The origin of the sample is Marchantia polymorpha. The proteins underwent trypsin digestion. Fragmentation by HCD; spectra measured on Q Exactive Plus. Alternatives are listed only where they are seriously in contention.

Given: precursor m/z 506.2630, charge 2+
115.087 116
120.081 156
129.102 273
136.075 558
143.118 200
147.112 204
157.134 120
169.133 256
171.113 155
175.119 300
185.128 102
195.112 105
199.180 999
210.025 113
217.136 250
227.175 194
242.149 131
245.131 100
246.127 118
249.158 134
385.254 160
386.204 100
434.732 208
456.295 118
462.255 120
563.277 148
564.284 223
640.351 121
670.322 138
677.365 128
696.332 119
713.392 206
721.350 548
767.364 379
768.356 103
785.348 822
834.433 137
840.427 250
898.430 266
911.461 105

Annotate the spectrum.
120.081 [F immonium]; 129.102 [y1-H2O]; 147.112 [y1]; 199.180 [a2]; 227.175 [b2]; 670.322 [y6]; 721.350 [y7-CH4SO]; 785.348 [y7]; 834.433 [y8-CH4SO]; 898.430 [y8]

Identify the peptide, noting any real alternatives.
IIDSM(+15.99)AFAK (99%)

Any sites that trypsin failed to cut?
None present.

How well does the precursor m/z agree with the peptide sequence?
The theoretical value, m/z 506.2626, yields a relative error of +0.8 ppm.